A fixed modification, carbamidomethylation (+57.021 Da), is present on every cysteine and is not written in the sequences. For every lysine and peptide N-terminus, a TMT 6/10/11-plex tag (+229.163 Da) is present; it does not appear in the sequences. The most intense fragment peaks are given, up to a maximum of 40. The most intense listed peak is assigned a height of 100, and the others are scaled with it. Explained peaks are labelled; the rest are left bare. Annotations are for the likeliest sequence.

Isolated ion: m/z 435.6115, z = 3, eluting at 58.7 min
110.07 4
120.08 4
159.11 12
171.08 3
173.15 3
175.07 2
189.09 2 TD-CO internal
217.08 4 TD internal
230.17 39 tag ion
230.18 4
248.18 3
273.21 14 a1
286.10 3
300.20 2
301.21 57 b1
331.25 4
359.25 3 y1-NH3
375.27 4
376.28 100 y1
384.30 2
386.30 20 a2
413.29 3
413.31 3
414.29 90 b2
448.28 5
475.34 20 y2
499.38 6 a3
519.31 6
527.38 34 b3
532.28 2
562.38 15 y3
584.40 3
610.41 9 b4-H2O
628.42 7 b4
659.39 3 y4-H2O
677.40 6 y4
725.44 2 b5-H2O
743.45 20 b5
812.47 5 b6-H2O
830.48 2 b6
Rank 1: AIITDSVK, probability 0.99
Modified residues: only the fixed ones
Precursor mass error: +0.7 ppm
Matched intensity: 87%
Protein: Importin-9 (IPO9, Q96P70)

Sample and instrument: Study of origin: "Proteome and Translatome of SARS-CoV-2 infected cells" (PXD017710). Taxonomy: Homo sapiens. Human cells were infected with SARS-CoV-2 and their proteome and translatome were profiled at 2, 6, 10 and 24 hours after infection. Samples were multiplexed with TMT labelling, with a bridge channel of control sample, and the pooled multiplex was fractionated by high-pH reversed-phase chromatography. Recorded for this sample: run type: fraction series; material: cells; fraction: 5. Protein cleavage by trypsin. Instrument: Q Exactive HF; fragmentation: HCD.